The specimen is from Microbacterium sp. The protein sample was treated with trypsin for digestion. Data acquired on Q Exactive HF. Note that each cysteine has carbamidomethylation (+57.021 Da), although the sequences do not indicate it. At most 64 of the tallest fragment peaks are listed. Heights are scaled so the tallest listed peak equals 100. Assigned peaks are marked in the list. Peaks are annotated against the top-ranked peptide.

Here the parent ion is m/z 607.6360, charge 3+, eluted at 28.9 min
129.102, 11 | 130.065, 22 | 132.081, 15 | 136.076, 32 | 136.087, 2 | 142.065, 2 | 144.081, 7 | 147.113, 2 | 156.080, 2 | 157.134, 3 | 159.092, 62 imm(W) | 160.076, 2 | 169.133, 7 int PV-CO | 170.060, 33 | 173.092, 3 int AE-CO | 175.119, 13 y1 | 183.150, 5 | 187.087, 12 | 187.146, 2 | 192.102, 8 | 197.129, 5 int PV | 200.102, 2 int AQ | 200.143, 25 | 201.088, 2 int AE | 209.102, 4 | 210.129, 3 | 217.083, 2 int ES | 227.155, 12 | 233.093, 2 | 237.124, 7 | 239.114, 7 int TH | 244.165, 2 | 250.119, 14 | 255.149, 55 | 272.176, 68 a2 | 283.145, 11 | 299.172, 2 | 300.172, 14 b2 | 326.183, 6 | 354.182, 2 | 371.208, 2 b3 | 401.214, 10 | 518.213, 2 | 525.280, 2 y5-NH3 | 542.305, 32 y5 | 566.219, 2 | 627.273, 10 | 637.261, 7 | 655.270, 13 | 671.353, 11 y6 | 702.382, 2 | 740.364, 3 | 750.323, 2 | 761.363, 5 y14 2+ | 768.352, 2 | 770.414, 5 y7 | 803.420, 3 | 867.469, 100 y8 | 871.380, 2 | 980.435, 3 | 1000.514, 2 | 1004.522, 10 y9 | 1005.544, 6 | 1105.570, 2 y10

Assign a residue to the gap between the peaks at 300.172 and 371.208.
Measured gap 71.036 versus residue mass 71.037: a match to alanine (A).

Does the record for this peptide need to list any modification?
The answer is no.

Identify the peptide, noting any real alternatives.
1. WLAESETHPVEPAAQR - very high, 99%

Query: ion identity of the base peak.
m/z 867.469 is due to y8, that is, the last 8 residues (PVEPAAQR), charge 1+.